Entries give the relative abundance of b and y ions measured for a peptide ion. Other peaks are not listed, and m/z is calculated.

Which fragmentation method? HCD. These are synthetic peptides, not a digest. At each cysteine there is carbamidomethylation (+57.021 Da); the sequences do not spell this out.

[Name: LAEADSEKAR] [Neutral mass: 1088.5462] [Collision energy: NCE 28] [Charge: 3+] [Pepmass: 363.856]
|ProductMz|norm. int.|annotation|
|-----|-----|-----|
|175.119|111|y1+|
|185.128|217|b2+|
|246.156|147|y2+|
|295.666|271|y5++|
|353.180|216|y6++|
|374.251|184|y3+|
|388.698|588|y7++|
|453.220|575|y8++|
|488.738|1000|y9++|
|503.294|129|y4+|
|590.326|327|y5+|
|705.353|439|y6+|
|776.390|631|y7+|
|905.432|22|y8+|
$$$$

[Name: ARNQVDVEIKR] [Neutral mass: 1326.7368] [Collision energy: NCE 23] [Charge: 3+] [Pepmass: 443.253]
|ProductMz|norm. int.|annotation|
|-----|-----|-----|
|175.119|357|y1+|
|208.653|113|y3++|
|285.161|131|b5++|
|303.214|112|y2+|
|322.708|999|y5++|
|342.675|246|b6++|
|416.298|317|y3+|
|470.247|426|b4+|
|545.341|605|y4+|
|569.315|190|b5+|
|628.857|719|y10++|
|644.409|389|y5+|
|684.342|1000|b6+|
|759.436|584|y6+|
|912.453|146|b8+|
$$$$

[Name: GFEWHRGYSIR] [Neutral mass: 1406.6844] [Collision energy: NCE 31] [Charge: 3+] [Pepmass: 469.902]
|ProductMz|norm. int.|annotation|
|-----|-----|-----|
|175.119|162|y1+|
|205.097|162|b2+|
|288.203|22|y2+|
|334.140|26|b3+|
|376.214|114|y6++|
|444.744|341|y7++|
|517.236|17|b8++|
|537.783|640|y8++|
|595.320|83|y5+|
|602.305|1000|y9++|
|675.839|23|y10++|
$$$$

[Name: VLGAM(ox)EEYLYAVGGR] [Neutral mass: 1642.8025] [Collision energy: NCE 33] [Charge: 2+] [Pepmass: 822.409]
|ProductMz|norm. int.|annotation|
|-----|-----|-----|
|175.119|297|y1+|
|213.160|326|b2+|
|232.140|149|y2+|
|270.181|461|b3+|
|289.162|719|y3+|
|341.218|114|b4+|
|388.230|361|y4+|
|459.267|566|y5+|
|622.331|867|y6+|
|735.415|737|y7+|
|746.339|66|b7+|
|898.478|1000|y8+|
|909.402|85|b8+|
|1027.521|647|y9+|
|1156.563|599|y10+|
|1303.599|206|y11+|
|1431.657|232|y13+|
$$$$

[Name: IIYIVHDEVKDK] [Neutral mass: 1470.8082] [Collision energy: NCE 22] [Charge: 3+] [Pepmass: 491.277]
|ProductMz|norm. int.|annotation|
|-----|-----|-----|
|147.113|7|y1+|
|227.175|159|b2+|
|245.155|1|y4++|
|262.140|6|y2+|
|309.676|1|y5++|
|367.190|1|y6++|
|370.229|1|b6++|
|390.235|13|y3+|
|390.239|13|b3+|
|427.742|1|b7++|
|435.719|12|y7++|
|485.254|50|y8++|
|489.303|4|y4+|
|492.263|1|b8++|
|503.323|2|b4+|
|541.796|50|y9++|
|541.798|50|b9++|
|618.346|4|y5+|
|623.327|1000|y10++|
|663.359|5|b11++|
|679.869|135|y11++|
|733.373|6|y6+|
|870.432|8|y7+|
|969.500|8|y8+|
|983.520|1|b8+|
|1082.584|1|y9+|
|1082.588|1|b9+|
$$$$

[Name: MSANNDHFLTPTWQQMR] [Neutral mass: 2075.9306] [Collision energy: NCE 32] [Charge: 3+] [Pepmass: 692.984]
|ProductMz|norm. int.|annotation|
|-----|-----|-----|
|175.119|198|y1+|
|219.080|220|b2+|
|290.117|16|b3+|
|306.159|69|y2+|
|374.682|20|y5++|
|385.648|36|b7++|
|404.160|15|b4+|
|434.218|150|y3+|
|459.182|42|b8++|
|473.732|294|y7++|
|515.724|10|b9++|
|524.256|49|y8++|
|562.277|305|y4+|
|566.248|26|b10++|
|633.230|21|b6+|
|722.861|66|y11++|
|748.356|413|y5+|
|770.289|133|b7+|
|780.375|11|y12++|
|837.396|25|y13++|
|849.404|291|y6+|
|886.396|51|b15++|
|894.418|47|y14++|
|917.357|117|b8+|
|929.936|131|y15++|
|946.456|1000|y7+|
|973.452|300|y16++|
|1030.441|98|b9+|
|1047.504|273|y8+|
|1131.489|56|b10+|
|1160.588|213|y9+|
|1307.656|120|y10+|
|1444.715|32|y11+|
$$$$

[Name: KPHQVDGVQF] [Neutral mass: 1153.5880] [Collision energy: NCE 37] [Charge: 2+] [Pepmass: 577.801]
|ProductMz|norm. int.|annotation|
|-----|-----|-----|
|166.086|944|y1+|
|226.155|626|b2+|
|294.145|280|y2+|
|353.188|91|b6++|
|363.214|110|b3+|
|381.698|219|b7++|
|431.233|139|b8++|
|491.272|85|b4+|
|590.341|186|b5+|
|705.368|200|b6+|
|762.389|1000|b7+|
|861.458|911|b8+|
|989.516|85|b9+|
$$$$

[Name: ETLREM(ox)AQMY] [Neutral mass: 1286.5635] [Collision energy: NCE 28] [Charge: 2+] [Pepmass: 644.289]
|ProductMz|norm. int.|annotation|
|-----|-----|-----|
|182.081|377|y1+|
|231.098|36|b2+|
|313.122|446|y2+|
|388.684|16|b6++|
|424.203|81|b7++|
|441.180|22|y3+|
|488.232|300|b8++|
|500.283|39|b4+|
|512.217|9|y4+|
|553.752|109|b9++|
|629.325|34|b5+|
|776.361|121|b6+|
|847.398|260|b7+|
|944.396|41|y7+|
|975.456|1000|b8+|
|1057.480|46|y8+|
|1106.497|235|b9+|
$$$$